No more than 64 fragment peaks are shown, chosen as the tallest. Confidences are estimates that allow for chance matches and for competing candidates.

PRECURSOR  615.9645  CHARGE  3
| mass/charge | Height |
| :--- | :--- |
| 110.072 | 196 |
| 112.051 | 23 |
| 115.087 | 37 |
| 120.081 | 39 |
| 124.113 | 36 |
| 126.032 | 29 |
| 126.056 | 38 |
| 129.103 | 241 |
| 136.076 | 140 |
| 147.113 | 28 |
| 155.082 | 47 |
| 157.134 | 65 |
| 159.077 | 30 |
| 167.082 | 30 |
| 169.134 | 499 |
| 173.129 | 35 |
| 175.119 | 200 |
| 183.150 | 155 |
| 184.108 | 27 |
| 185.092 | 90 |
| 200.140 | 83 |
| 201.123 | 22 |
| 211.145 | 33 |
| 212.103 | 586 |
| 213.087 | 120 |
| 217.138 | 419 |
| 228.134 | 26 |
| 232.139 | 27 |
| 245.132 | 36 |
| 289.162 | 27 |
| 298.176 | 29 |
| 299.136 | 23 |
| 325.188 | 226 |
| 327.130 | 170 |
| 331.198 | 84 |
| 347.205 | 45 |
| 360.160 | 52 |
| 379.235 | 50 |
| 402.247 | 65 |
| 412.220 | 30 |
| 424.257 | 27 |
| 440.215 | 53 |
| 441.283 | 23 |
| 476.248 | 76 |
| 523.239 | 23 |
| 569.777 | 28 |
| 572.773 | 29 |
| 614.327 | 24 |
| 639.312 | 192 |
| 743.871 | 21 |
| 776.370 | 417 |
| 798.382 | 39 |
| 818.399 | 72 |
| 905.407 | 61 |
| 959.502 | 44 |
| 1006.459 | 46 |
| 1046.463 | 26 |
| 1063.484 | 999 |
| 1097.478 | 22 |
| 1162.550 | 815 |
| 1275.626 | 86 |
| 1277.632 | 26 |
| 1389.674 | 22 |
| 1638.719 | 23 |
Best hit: IMDPNIVGTEHYETAR - 99%
Modified residues: none | Elemental formula: C79H124N22O27S | Calculated mass: 1844.8727 Da | Precursor mass error: -0.6 ppm | Intensity explained: 73% | Bond coverage: 13 of 15 | From protein: ATP synthase subunit beta (A0A913WY50) | Protein's organism: Exaiptasia diaphana | Residues the ladder does not order: I1-M2, T14-A15
Annotation: 110.072 -> immonium H, 136.076 -> immonium Y, 159.077 -> internal GT, 175.119 -> y1, 184.108 -> internal PN-CO, 185.092 -> internal DP-CO, 200.140 -> internal NI-CO, 212.103 -> internal PN, 213.087 -> internal DP, 217.138 -> a2, 228.134 -> internal NI, 245.132 -> b2, 325.188 -> internal PNI, 327.130 -> internal DPN, 347.205 -> y3, 360.160 -> b3, 424.257 -> internal PNIV, 440.215 -> internal DPNI, 476.248 -> y4, 523.239 -> y9-H2O++, 572.773 -> y10-H2O++, 639.312 -> y5, 743.871 -> y13++, 776.370 -> y6, 905.407 -> y7, 1006.459 -> y8, 1046.463 -> y9-NH3, 1063.484 -> y9, 1162.550 -> y10, 1275.626 -> y11, 1389.674 -> y12

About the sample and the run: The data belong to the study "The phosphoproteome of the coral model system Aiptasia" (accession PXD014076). The sample comes from Exaiptasia diaphana. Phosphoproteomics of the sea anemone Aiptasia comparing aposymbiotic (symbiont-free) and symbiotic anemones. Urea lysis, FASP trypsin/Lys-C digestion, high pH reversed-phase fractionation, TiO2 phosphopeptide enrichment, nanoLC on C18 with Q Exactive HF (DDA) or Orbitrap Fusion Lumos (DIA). Experimental condition: material: whole anemones; extract: TiO2 phosphopeptide enrichment after high pH fractionation. The protease used was trypsin. Fragment m/z values are singly charged equivalents where a charge could be assigned, and as recorded otherwise.